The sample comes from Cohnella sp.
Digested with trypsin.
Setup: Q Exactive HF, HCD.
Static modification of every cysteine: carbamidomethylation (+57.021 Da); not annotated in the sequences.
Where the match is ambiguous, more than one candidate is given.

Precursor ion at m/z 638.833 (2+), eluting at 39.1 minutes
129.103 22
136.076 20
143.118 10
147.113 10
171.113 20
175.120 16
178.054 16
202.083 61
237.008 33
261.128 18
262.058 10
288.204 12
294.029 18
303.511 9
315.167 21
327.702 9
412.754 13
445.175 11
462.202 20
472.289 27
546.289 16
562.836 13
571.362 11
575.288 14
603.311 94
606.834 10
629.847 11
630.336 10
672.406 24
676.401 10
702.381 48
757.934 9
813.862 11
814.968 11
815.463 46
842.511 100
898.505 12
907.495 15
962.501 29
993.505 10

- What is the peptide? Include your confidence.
  SNIM[Oxidation]LVGPTGSGK (0.99)

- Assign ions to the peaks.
  129.10	y1-H2O
147.11	y1
202.08	b2
261.13	internal IM[Oxidation]
315.17	b3
445.18	b4-NH3
462.20	b4
546.29	y6
575.29	b5
603.31	y7
606.83	prec-CH4SO++
702.38	y8
815.46	y9
898.51	y10-CH4SO
962.50	y10

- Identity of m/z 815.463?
  m/z 815.463 = y9; the last 9 residues (LVGPTGSGK), charge 1+.

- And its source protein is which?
  ATP-dependent Clp protease ATP-binding subunit ClpX (clpX, A0A3D9KMQ1, Cohnella phaseoli), residues 110 to 122; the same sequence is also encoded elsewhere (other genes: 1).

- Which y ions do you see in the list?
  y1, y6, y7, y8, y9 and y10.

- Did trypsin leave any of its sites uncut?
  It has none.